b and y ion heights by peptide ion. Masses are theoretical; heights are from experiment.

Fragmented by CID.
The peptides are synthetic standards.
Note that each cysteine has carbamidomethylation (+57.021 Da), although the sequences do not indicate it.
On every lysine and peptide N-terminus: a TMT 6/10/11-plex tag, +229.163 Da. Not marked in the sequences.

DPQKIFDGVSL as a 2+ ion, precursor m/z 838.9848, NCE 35
	345.20[2100] "b1"
	520.83[900] "b5²⁺"
	570.31[200] "b3"
	594.36[600] "b6²⁺"
	651.88[10000] "b7²⁺"
	666.89[200] "y10²⁺"
	680.39[3301] "b8²⁺"
	729.92[4099] "b9²⁺"
	773.44[2100] "b10²⁺"
	927.57[200] "b4"
	1040.65[300] "b5"
	1107.66[100] "y8"
	1187.72[100] "b6"
	1302.75[100] "b7"
	1332.77[2200] "y10"

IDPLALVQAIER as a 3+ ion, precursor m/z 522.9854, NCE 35
	175.12[833] "y1"
	304.16[3332] "y2"
	308.67[1500] "y5²⁺"
	358.21[1500] "y6²⁺"
	414.75[2500] "y7²⁺"
	417.25[3999] "y3"
	450.27[1666] "y8²⁺"
	458.28[500] "b2"
	488.28[5000] "y4"
	555.33[500] "b3"
	616.34[10000] "y5"
	668.42[1666] "b4"
	715.41[2834] "y6"
	739.46[3832] "b5"
	828.49[500] "y7"
	852.54[3332] "b6"
	899.53[333] "y8"
	951.61[1000] "b7"
	1079.67[167] "b8"

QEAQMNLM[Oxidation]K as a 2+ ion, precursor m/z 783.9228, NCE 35
	358.23[3999] "b1"
	375.72[400] "y4²⁺"
	376.28[5000] "y1"
	487.27[9399] "b2"
	505.27[200] "y6²⁺"
	523.31[2000] "y2"
	558.31[3999] "b3"
	636.40[1400] "y3"
	686.37[10000] "b4"
	750.44[3401] "y4"
	817.41[6401] "b5"
	881.48[3601] "y5"
	931.45[4600] "b6"
	1009.54[3000] "y6"
	1044.53[4800] "b7"
	1080.57[7202] "y7"
	1191.57[3401] "b8"
	1209.62[4800] "y8"

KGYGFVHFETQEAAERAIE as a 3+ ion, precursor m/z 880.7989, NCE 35
	294.22[294] "b1²⁺"
	432.77[1177] "b4²⁺"
	488.28[1470] "y4"
	506.31[2941] "b5²⁺"
	555.84[6470] "b6²⁺"
	559.28[882] "y10²⁺"
	587.43[3235] "b1"
	617.33[1177] "y5"
	624.37[7356] "b7²⁺"
	644.45[588] "b2"
	688.36[2648] "y6"
	697.90[5297] "b8²⁺"
	759.40[5589] "y7"
	762.42[10000] "b9²⁺"
	765.86[2059] "y13²⁺"
	807.51[6178] "b3"
	812.95[2354] "b10²⁺"
	815.40[8530] "y14²⁺"
	864.53[2059] "b4"
	888.44[1177] "y8"
	917.44[588] "y16²⁺"
	941.50[5297] "b12²⁺"
	977.02[2648] "b13²⁺"
	998.97[882] "y17²⁺"
	1011.60[3530] "b5"
	1012.54[3824] "b14²⁺"
	1016.50[1765] "y9"
	1027.48[588] "y18²⁺"
	1077.06[882] "b15²⁺"
	1110.67[5589] "b6"
	1117.55[4411] "y10"
	1155.11[588] "b16²⁺"
	1190.63[882] "b17²⁺"
	1246.59[3824] "y11"
	1247.73[4411] "b7"
	1393.66[3530] "y12"
	1394.80[3530] "b8"
	1530.72[882] "y13"

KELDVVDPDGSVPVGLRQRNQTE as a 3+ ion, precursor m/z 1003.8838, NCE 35
	472.79[200] "b4²⁺"
	587.43[300] "b1"
	629.38[500] "b7²⁺"
	649.35[200] "y11²⁺"
	698.89[300] "y12²⁺"
	716.47[500] "b2"
	770.91[6899] "y14²⁺"
	775.37[100] "y6"
	807.44[100] "b11²⁺"
	828.43[400] "y15²⁺"
	829.55[500] "b3"
	856.98[1700] "b12²⁺"
	876.95[10000] "y16²⁺"
	931.47[300] "y7"
	934.47[100] "y17²⁺"
	944.58[1200] "b4"
	955.04[500] "b14²⁺"
	984.00[300] "y18²⁺"
	1033.53[600] "y19²⁺"
	1043.65[200] "b5"
	1101.58[100] "y9"
	1142.72[200] "b6"
	1257.75[4700] "b7"
	1260.22[800] "b19²⁺"
	1469.83[900] "b9"

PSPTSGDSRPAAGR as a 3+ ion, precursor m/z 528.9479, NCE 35
	175.12[408] "y1"
	236.14[408] "y5²⁺"
	303.18[408] "y3"
	357.70[612] "y7²⁺"
	374.21[612] "y4"
	414.26[408] "b2"
	471.27[2856] "y5"
	487.24[204] "y10²⁺"
	511.31[816] "b3"
	557.79[10000] "b9²⁺"
	606.31[204] "b10²⁺"
	627.37[204] "y6"
	641.83[3062] "b11²⁺"
	677.35[1224] "b12²⁺"
	705.86[1224] "b13²⁺"
	714.40[1224] "y7"
	871.44[204] "b7"

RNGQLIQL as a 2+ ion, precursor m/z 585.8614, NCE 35
	260.16[769] "y2"
	343.20[897] "b4²⁺"
	373.24[128] "y3"
	386.27[2435] "b1"
	399.74[2435] "b5²⁺"
	456.28[4614] "b6²⁺"
	500.31[385] "b2"
	520.31[10000] "b7²⁺"
	557.34[1154] "b3"
	614.39[769] "y5"
	671.41[256] "y6"
	685.39[641] "b4"
	785.45[256] "y7"
	798.48[1154] "b5"
	911.56[3333] "b6"
	1039.62[256] "b7"

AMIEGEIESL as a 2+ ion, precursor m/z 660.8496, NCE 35
	219.13[2222] "y2"
	301.21[278] "b1"
	348.18[1944] "y3"
	432.25[278] "b2"
	461.26[2500] "y4"
	545.33[2222] "b3"
	590.30[556] "y5"
	674.37[1666] "b4"
	731.40[556] "b5"
	776.37[1111] "y7"
	860.44[10000] "b6"
	889.45[278] "y8"
	973.52[8332] "b7"
	1102.57[7776] "b8"

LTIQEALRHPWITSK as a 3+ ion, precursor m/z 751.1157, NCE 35
	343.25[2075] "b1"
	376.28[2642] "y1"
	444.30[1510] "b2"
	463.31[2075] "y2"
	480.79[1132] "y6²⁺"
	549.32[566] "y7²⁺"
	557.39[1510] "b3"
	564.36[4529] "y3"
	577.86[6792] "b8²⁺"
	627.37[566] "y8²⁺"
	646.39[4341] "b9²⁺"
	677.44[3962] "y4"
	683.91[755] "y9²⁺"
	685.44[2075] "b4"
	694.91[944] "b10²⁺"
	719.43[10000] "y10²⁺"
	783.95[755] "y11²⁺"
	787.95[1698] "b11²⁺"
	814.49[3208] "b5"
	844.50[2642] "b12²⁺"
	847.98[1510] "y12²⁺"
	863.52[2075] "y5"
	885.52[1698] "b6"
	895.02[566] "b13²⁺"
	904.52[1698] "y13²⁺"
	938.54[1132] "b14²⁺"
	955.05[8301] "y14²⁺"
	960.57[6416] "y6"
	998.61[1321] "b7"
	1097.63[1510] "y7"
	1154.71[1321] "b8"
	1253.73[189] "y8"
	1291.77[1510] "b9"

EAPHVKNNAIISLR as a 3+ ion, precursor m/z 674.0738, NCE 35
	244.66[200] "y4²⁺"
	288.20[300] "y2"
	301.21[200] "y5²⁺"
	332.68[1100] "b4²⁺"
	359.21[3501] "b1"
	375.24[900] "y3"
	382.22[300] "b5²⁺"
	430.25[3999] "b2"
	450.77[1600] "y8²⁺"
	488.32[1100] "y4"
	527.30[1300] "b3"
	560.85[2100] "b6²⁺"
	601.40[1400] "y5"
	617.87[3101] "b7²⁺"
	629.40[2600] "y9²⁺"
	664.36[4900] "b4"
	678.93[1200] "y10²⁺"
	710.41[4800] "b9²⁺"
	747.46[2400] "y11²⁺"
	763.43[1700] "b5"
	766.95[3799] "b10²⁺"
	786.48[1801] "y7"
	795.99[10000] "y12²⁺"
	823.49[4399] "b11²⁺"
	831.50[6802] "y13²⁺"
	867.01[2800] "b12²⁺"
	900.53[2800] "y8"
	923.55[5000] "b13²⁺"
	1257.78[600] "y9"
	1356.85[300] "y10"

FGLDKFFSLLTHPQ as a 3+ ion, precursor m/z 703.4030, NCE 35
	244.13[3301] "y2"
	377.24[300] "b1"
	381.19[300] "y3"
	434.26[100] "b2"
	471.76[100] "y8²⁺"
	482.24[200] "y4"
	510.32[500] "b5²⁺"
	545.29[300] "y9²⁺"
	547.34[600] "b3"
	583.85[1300] "b6²⁺"
	595.32[1000] "y5"
	657.39[1600] "b7²⁺"
	662.37[3201] "b4"
	723.92[2800] "y10²⁺"
	757.44[3601] "b9²⁺"
	781.43[200] "y11²⁺"
	795.44[200] "y7"
	813.99[6299] "b10²⁺"
	837.97[300] "y12²⁺"
	864.51[10000] "b11²⁺"
	866.49[600] "y13²⁺"
	933.04[6699] "b12²⁺"
	942.50[200] "y8"
	981.57[800] "b13²⁺"
	1019.63[100] "b5"
	1089.57[200] "y9"
	1166.70[100] "b6"
	1626.97[100] "b10"
	1728.01[100] "b11"

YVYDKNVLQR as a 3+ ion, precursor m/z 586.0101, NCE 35
	175.12[400] "y1"
	303.18[100] "y2"
	393.23[900] "b1"
	416.26[300] "y3"
	492.30[800] "b2"
	493.82[10000] "y6²⁺"
	515.33[200] "y4"
	551.33[300] "y7²⁺"
	564.33[700] "b5²⁺"
	621.35[2400] "b6²⁺"
	629.37[200] "y5"
	632.86[600] "y8²⁺"
	655.37[300] "b3"
	670.88[2900] "b7²⁺"
	682.40[1300] "y9²⁺"
	727.43[2600] "b8²⁺"
	770.39[4299] "b4"
	791.46[3799] "b9²⁺"

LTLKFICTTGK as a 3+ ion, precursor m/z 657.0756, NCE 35
	343.25[2400] "b1"
	376.28[800] "y1"
	398.22[100] "y5²⁺"
	433.30[1899] "y2"
	444.30[1200] "b2"
	457.83[2700] "b4²⁺"
	528.29[400] "y7²⁺"
	531.36[7598] "b5²⁺"
	534.34[1899] "y3"
	557.39[600] "b3"
	587.90[8599] "b6²⁺"
	635.39[3999] "y4"
	667.92[2200] "b7²⁺"
	706.92[1000] "y8²⁺"
	718.44[1600] "b8²⁺"
	763.46[1300] "y9²⁺"
	768.96[900] "b9²⁺"
	795.42[4399] "y5"
	797.48[800] "b10²⁺"
	813.99[5298] "y10²⁺"
	908.51[10000] "y6"
	914.64[200] "b4"
	1055.58[700] "y7"
	1061.71[200] "b5"
	1174.80[400] "b6"

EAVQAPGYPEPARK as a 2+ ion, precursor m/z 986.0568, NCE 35
	359.21[1200] "b1"
	376.28[800] "y1"
	430.25[2100] "b2"
	529.32[2700] "b3"
	532.38[300] "y2"
	622.35[900] "y9²⁺"
	657.38[6699] "b4"
	700.47[5098] "y4"
	721.90[600] "y11²⁺"
	728.41[6201] "b5"
	771.44[600] "y12²⁺"
	798.42[1000] "b13²⁺"
	806.95[3701] "y13²⁺"
	825.47[200] "b6"
	829.51[200] "y5"
	882.49[600] "b7"
	926.56[3601] "y6"
	1045.55[2400] "b8"
	1089.63[500] "y7"
	1142.60[100] "b9"
	1146.65[600] "y8"
	1243.70[10000] "y9"
	1271.65[2300] "b10"
	1314.74[3799] "y10"
	1439.74[300] "b12"
	1442.80[2900] "y11"
	1541.86[1100] "y12"
	1595.84[700] "b13"
	1612.90[1801] "y13"